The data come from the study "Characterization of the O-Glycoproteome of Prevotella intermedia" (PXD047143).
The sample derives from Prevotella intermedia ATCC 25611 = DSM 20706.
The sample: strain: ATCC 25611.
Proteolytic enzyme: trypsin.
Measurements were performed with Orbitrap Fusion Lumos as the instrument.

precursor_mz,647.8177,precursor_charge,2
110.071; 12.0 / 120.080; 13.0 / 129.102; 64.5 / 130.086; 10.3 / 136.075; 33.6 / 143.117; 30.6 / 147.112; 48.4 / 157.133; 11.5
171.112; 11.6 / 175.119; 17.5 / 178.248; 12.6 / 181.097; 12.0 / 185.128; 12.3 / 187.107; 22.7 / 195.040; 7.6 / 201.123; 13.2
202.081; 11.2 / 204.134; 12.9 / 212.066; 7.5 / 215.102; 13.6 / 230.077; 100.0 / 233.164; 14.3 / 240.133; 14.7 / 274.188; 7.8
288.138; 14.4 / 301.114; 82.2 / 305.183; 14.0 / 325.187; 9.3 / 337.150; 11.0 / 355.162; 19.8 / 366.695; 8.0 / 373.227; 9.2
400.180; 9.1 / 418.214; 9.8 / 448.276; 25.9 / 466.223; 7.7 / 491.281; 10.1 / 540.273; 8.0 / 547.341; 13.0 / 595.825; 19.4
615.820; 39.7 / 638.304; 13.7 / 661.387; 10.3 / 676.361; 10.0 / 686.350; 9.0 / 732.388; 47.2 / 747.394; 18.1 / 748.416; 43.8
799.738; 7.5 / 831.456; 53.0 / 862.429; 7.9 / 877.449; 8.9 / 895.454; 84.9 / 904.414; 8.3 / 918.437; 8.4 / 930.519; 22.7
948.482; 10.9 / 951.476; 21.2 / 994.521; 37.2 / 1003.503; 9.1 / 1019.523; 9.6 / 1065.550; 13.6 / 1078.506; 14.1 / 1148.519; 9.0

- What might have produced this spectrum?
  1. DNAVM(ox)SNVSTLK	0.99

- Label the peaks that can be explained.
  y1-H2O (129.102), y1-NH3 (130.086), y1 (147.112), a2 (202.081), b2-H2O (212.066), b2 (230.077), b3 (301.114), b4 (400.180), y4 (448.276), y5 (547.341), prec-CH4SO 2+ (615.820), y6 (661.387), y7 (748.416), y8-CH4SO (831.456), y8-H2O (877.449), y8 (895.454), y9-CH4SO (930.519), y9 (994.521), y10 (1065.550), b11 (1148.519)

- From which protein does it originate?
  Alanine racemase (CLI71_03840, A0A2A6EGU8), residues 693 to 704; number of other genes with the same peptide: 13.

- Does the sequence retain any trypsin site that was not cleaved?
  No site was missed.

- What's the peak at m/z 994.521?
  The ion y9 accounts for m/z 994.521: the last 9 residues (VMSNVSTLK), charge 1+.